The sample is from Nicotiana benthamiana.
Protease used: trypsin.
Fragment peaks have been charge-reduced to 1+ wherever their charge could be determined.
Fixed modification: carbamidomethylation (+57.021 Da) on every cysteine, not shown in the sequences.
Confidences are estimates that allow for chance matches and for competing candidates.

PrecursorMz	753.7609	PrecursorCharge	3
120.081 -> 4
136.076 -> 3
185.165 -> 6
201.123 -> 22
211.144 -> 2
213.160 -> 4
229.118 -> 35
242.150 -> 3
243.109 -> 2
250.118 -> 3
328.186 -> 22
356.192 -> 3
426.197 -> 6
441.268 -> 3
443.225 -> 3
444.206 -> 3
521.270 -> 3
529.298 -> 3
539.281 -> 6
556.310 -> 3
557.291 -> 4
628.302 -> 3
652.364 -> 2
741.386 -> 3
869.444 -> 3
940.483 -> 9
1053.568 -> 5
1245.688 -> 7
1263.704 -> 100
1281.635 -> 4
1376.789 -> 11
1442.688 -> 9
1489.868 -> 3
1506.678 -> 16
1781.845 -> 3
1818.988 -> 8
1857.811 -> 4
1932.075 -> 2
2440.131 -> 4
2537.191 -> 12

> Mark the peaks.
185.165 internal LV-CO
201.123 a2
211.144 internal IP
213.160 internal LV
229.118 b2
242.150 internal QL
243.109 internal NGA
328.186 b3
356.192 internal QLN
441.268 b4
628.302 y5
741.386 y6
869.444 y7
940.483 y8
1053.568 y9
1245.688 y11-H2O
1263.704 y11
1376.789 y12
1489.868 y13
1818.988 y17
1932.075 y18

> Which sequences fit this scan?
DLVLSNGALIPLLAQLNEHTK, probability 0.99

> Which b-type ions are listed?
b2, b3 and b4.

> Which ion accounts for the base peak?
m/z 1263.704 = y11; the last 11 residues (PLLAQLNEHTK), charge 1+.